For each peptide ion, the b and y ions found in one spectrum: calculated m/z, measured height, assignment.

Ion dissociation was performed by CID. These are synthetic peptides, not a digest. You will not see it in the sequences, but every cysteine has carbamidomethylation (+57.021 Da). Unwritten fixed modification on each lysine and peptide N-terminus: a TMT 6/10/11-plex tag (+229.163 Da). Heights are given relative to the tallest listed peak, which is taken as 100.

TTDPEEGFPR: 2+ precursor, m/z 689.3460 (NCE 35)
272.172	1% [y2]
476.262	2% [y4]
547.292	5% [b3]
605.304	13% [y5]
773.388	8% [b5]
831.400	100% [y7]
902.430	9% [b6]
946.427	1% [y8]
959.452	2% [b7]
1047.474	2% [y9]
1106.520	5% [b8]

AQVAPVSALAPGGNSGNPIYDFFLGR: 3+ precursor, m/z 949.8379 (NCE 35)
345.224	5% [y3]
429.266	2% [b2]
492.293	8% [y4]
528.334	6% [b3]
599.371	26% [b4]
639.361	6% [y5]
750.367	2% [y13²⁺]
754.388	12% [y6]
778.878	1% [y14²⁺]
795.493	10% [b6]
855.915	70% [y16²⁺]
882.525	6% [b7]
891.434	18% [y17²⁺]
917.452	15% [y7]
953.562	7% [b8]
983.495	1% [y19²⁺]
1030.536	2% [y8]
1066.646	20% [b9]
1125.071	2% [y22²⁺]
1127.588	22% [y9]
1137.683	100% [b10]
1160.590	2% [y23²⁺]
1234.736	1% [b11]
1241.631	4% [y10]
1291.757	2% [b12]
1298.653	7% [y11]
1348.779	2% [b13]
1385.685	4% [y12]
1462.822	2% [b14]
1499.728	2% [y13]
1556.749	3% [y14]
1613.771	1% [y15]
1710.823	28% [y16]
1720.918	2% [b17]
1781.861	3% [y17]

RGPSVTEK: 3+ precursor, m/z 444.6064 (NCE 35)
188.642	4% [y1²⁺]
193.639	11% [b1²⁺]
222.150	9% [b2²⁺]
253.163	2% [y2²⁺]
270.676	9% [b3²⁺]
303.687	22% [y3²⁺]
314.192	36% [b4²⁺]
353.221	2% [y4²⁺]
363.727	20% [b5²⁺]
376.276	100% [y1]
386.271	22% [b1]
396.737	13% [y5²⁺]
414.250	56% [b6²⁺]
473.774	11% [y7²⁺]
478.772	56% [b7²⁺]
505.318	73% [y2]
540.346	9% [b3]
606.366	100% [y3]
627.378	7% [b4]
705.434	11% [y4]
726.446	9% [b5]
792.466	7% [y5]
889.519	7% [y6]
946.541	2% [y7]

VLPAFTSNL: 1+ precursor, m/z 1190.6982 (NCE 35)
434.225	2% [y4]
442.323	96% [b2]
539.375	8% [b3]
581.293	7% [y5]
610.413	57% [b4]
749.383	94% [y7]
757.481	90% [b5]
858.529	75% [b6]
862.467	92% [y8]
945.561	49% [b7]
1059.604	100% [b8]

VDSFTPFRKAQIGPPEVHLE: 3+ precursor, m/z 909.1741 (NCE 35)
329.239	4% [b1]
398.203	17% [y3]
444.266	38% [b2]
497.272	8% [y4]
531.298	4% [b3]
590.322	8% [b8²⁺]
723.367	8% [y6]
768.951	17% [b9²⁺]
773.943	8% [y12²⁺]
779.414	21% [b5]
804.469	17% [b10²⁺]
820.420	33% [y7]
851.994	29% [y13²⁺]
876.466	29% [b6]
877.441	54% [y8]
925.040	42% [b12²⁺]
953.551	38% [b13²⁺]
974.054	8% [y15²⁺]
990.525	8% [y9]
1002.078	8% [b14²⁺]
1024.578	8% [y16²⁺]
1050.604	8% [b15²⁺]
1098.112	8% [y17²⁺]
1115.125	96% [b16²⁺]
1118.584	8% [y10]
1141.628	100% [y18²⁺]
1164.659	75% [b17²⁺]
1189.621	8% [y11]
1199.142	25% [y19²⁺]
1233.189	8% [b18²⁺]

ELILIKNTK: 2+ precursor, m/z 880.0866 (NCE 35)
359.213	37% [b1]
376.276	27% [y1]
472.297	58% [b2]
474.816	4% [y4²⁺]
477.323	13% [y2]
531.358	19% [y5²⁺]
584.907	15% [b6²⁺]
585.381	76% [b3]
587.900	34% [y6²⁺]
591.366	48% [y3]
644.442	16% [y7²⁺]
692.452	12% [b8²⁺]
698.465	78% [b4]
700.984	64% [y8²⁺]
811.549	45% [b5]
948.624	91% [y4]
1061.708	60% [y5]
1168.807	34% [b6]
1174.792	100% [y6]
1282.850	11% [b7]
1287.876	34% [y7]
1383.898	17% [b8]
1400.960	25% [y8]

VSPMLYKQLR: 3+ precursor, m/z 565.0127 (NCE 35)
175.119	14% [y1]
288.203	4% [y2]
329.239	20% [b1]
387.263	5% [y4²⁺]
416.271	27% [b2]
468.795	10% [y5²⁺]
513.323	8% [b3]
525.337	10% [y6²⁺]
590.857	6% [y7²⁺]
639.388	100% [b7²⁺]
644.364	37% [b4]
682.900	100% [y9²⁺]
703.418	83% [b8²⁺]
757.448	25% [b5]
759.960	63% [b9²⁺]
773.519	8% [y4]
920.511	6% [b6]
936.583	6% [y5]
1049.667	3% [y6]
1277.769	2% [b7]
1364.792	2% [y9]

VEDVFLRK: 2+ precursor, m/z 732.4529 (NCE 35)
329.239	13% [b1]
376.276	46% [y1]
446.303	38% [y5²⁺]
458.281	15% [b2]
503.816	25% [y6²⁺]
532.377	3% [y2]
544.819	10% [b7²⁺]
568.337	3% [y7²⁺]
573.308	100% [b3]
645.461	13% [y3]
672.377	11% [b4]
792.529	11% [y4]
819.445	11% [b5]
891.598	92% [y5]
932.529	8% [b6]
1006.625	16% [y6]
1088.630	28% [b7]
1135.667	20% [y7]

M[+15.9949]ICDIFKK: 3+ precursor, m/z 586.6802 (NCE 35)
367.270	2% [y2²⁺]
376.276	4% [y1]
377.206	2% [b1]
440.805	3% [y3²⁺]
497.347	100% [y4²⁺]
554.860	3% [y5²⁺]
634.875	5% [y6²⁺]
691.882	11% [b7²⁺]
733.534	8% [y2]
765.347	29% [b4]

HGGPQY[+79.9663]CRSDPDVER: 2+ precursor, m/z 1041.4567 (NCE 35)
367.229	3% [b1]
403.230	18% [y3]
424.251	2% [b2]
481.272	2% [b3]
555.225	3% [b7²⁺]
615.310	100% [y5]
706.383	1% [b5]
730.337	2% [y6]
734.306	3% [b10²⁺]
801.324	8% [y12²⁺]
817.369	2% [y7]
858.346	2% [y14²⁺]
949.413	4% [b6]
954.401	6% [b14²⁺]
973.470	2% [y8]
1109.444	1% [b7]
1133.500	1% [y9]
1467.604	74% [b10]
1601.641	2% [y12]
1658.663	1% [y13]
1679.683	8% [b12]
1715.684	3% [y14]
1778.752	1% [b13]
1907.794	3% [b14]

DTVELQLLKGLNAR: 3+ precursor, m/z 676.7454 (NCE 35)
246.156	3% [y2]
345.197	27% [b1]
360.199	6% [y3]
444.285	8% [y6²⁺]
446.245	22% [b2]
473.283	9% [y4]
500.827	25% [y7²⁺]
530.305	45% [y5]
545.313	45% [b3]
557.369	25% [y8²⁺]
621.398	24% [y9²⁺]
742.462	26% [y11²⁺]
749.966	90% [b9²⁺]
778.477	44% [b10²⁺]
787.440	37% [b5]
791.996	27% [y12²⁺]
835.019	37% [b11²⁺]
842.520	100% [y13²⁺]
887.562	29% [y6]
892.040	71% [b12²⁺]
915.498	37% [b6]
927.559	86% [b13²⁺]
1000.646	19% [y7]
1028.583	20% [b7]
1113.731	12% [y8]
1141.667	10% [b8]
1241.789	4% [y9]
1354.873	2% [y10]
1483.916	3% [y11]